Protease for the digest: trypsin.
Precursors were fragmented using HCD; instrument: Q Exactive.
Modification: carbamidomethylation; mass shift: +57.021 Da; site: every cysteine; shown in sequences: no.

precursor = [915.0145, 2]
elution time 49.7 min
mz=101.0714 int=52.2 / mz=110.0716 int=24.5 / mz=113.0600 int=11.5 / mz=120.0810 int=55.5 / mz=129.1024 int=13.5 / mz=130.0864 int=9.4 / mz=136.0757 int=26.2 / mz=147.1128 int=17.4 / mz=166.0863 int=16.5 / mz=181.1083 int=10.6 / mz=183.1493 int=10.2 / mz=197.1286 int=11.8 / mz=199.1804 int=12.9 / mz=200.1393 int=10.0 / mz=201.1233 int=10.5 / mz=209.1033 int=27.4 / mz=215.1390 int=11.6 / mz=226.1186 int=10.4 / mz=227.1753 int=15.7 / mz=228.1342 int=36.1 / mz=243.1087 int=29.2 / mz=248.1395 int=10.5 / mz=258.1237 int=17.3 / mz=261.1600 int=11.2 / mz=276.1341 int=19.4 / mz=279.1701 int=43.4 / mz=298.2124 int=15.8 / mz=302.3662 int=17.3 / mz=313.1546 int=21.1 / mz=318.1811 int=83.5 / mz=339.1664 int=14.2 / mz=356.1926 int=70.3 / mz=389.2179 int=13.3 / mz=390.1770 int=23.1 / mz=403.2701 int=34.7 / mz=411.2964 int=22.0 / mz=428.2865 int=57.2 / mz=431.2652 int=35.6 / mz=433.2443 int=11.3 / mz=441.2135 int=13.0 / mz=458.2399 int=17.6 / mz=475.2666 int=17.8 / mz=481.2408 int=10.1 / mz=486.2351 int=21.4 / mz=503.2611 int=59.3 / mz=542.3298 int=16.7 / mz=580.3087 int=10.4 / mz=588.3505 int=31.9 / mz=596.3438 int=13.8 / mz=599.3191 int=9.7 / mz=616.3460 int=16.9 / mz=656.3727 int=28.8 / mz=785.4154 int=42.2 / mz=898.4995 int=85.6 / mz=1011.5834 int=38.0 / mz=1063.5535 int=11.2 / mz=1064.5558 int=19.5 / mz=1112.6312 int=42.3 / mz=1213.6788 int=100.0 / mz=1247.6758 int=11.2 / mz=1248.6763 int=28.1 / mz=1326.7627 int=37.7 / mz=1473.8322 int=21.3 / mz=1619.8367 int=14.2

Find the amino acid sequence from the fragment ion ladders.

Neutral precursor mass: 1828.014 Da, from m/z 915.0145 at charge 2+.

y ions in order from the C-terminus, measured from water plus a proton (19.018):
y1 147.1128: +128.0950 = K
y ion 428.2865: +281.1737 = an open gap
y ion 542.3298: +114.0433 = N
y ion 656.3727: +114.0429 = N
y ion 785.4154: +129.0427 = E
y ion 898.4995: +113.0841 = L/I
y ion 1011.5834: +113.0839 = L/I
y ion 1112.6312: +101.0478 = T
y ion 1213.6788: +101.0476 = T
y ion 1326.7627: +113.0839 = L/I
y ion 1473.8322: +147.0695 = F
From the end of the y ladder to the whole peptide (MH+): 355.19 = an open gap

b series, N-terminal end first, starting from the mass of a proton (1.007):
b2 228.1342: +227.1269 = possibly A + R, or L/I + N, or Q + V
b3 356.1926: +128.0584 = Q
b4 503.2611: +147.0685 = F
b5 616.3460: +113.0849 = L/I

Partial sequence: <gap 227.1269>QFLTTLLENN<gap 281.1737>K. Each L may be isoleucine.

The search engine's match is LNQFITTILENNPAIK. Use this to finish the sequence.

The gap of 227.1269 is LN, calculated 227.127.
The gap of 281.1737 is PAI, calculated 281.174.
Its calculated mass is 1828.009 Da, and the precursor gives 1828.014.

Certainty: confident, 99%
Fragment ions: 101.0714 [Imm-Q] | 120.0810 [Imm-F] | 129.1024 [y1-H2O] | 130.0864 [y1-NH3] | 147.1128 [y1] | 197.1286 [IT-H2O internal] | 199.1804 [IL-CO internal] | 200.1393 [a2] | 215.1390 [IT internal] | 227.1753 [IL internal] | 228.1342 [b2] | 243.1087 [NQ internal] | 248.1395 [QF-CO internal] | 261.1600 [FI internal] | 276.1341 [QF internal] | 339.1664 [b3-NH3] | 356.1926 [b3] | 389.2179 [QFI internal] | 390.1770 [NQF internal] | 428.2865 [y4] | 475.2666 [a4] | 486.2351 [b4-NH3] | 503.2611 [b4] | 542.3298 [y5] | 588.3505 [a5] | 599.3191 [b5-NH3] | 616.3460 [b5] | 656.3727 [y6] | 785.4154 [y7] | 898.4995 [y8] | 1011.5834 [y9] | 1112.6312 [y10] | 1213.6788 [y11] | 1326.7627 [y12] | 1473.8322 [y13]